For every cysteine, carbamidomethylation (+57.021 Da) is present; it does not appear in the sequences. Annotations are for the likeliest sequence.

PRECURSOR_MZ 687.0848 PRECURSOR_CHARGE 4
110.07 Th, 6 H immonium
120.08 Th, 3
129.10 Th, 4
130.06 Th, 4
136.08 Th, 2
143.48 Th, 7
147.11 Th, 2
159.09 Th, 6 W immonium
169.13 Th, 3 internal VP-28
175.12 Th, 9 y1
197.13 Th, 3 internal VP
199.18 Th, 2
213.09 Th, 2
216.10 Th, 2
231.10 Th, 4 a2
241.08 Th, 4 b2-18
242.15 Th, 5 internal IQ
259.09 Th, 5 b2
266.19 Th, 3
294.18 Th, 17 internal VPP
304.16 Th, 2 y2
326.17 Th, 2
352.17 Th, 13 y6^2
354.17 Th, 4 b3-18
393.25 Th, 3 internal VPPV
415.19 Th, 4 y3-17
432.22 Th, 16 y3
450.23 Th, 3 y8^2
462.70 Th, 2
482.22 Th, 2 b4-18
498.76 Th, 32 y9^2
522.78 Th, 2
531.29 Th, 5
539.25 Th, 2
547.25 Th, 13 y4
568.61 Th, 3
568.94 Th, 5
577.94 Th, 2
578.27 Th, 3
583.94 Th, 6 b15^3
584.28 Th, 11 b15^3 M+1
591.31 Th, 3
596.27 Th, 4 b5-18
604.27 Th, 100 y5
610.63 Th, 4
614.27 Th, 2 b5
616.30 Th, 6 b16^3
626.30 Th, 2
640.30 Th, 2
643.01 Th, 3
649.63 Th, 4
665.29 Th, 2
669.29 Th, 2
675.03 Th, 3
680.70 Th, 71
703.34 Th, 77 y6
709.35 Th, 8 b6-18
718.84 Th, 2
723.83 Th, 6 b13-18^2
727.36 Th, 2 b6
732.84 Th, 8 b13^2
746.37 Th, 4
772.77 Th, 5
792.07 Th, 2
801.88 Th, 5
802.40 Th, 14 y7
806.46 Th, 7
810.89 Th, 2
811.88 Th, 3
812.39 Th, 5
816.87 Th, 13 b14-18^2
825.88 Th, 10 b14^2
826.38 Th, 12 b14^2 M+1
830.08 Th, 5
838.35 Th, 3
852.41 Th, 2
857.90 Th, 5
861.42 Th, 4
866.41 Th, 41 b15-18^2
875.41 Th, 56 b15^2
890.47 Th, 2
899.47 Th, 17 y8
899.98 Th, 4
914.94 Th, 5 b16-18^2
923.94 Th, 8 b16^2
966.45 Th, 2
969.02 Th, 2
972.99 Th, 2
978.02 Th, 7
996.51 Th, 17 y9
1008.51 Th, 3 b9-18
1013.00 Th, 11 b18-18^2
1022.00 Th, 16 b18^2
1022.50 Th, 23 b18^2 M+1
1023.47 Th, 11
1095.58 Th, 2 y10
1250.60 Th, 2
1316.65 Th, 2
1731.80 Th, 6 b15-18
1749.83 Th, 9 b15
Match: EEIQNIGKNDN[Deamidated]AHWVPPVVGDQER - 0.70; EEIQNIGKN[Deamidated]DNAHWVPPVVGDQER - 0.25
These differ only in where the modification sits.

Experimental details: Organism: Caenorhabditis elegans. Conditions of this sample: treatment: BS3 cross-linking; dose: 0.5 mM BS3; extract: in-gel trypsin digest of cross-linked bands. enzyme=trypsin. Spectra were acquired on Orbitrap Ascend.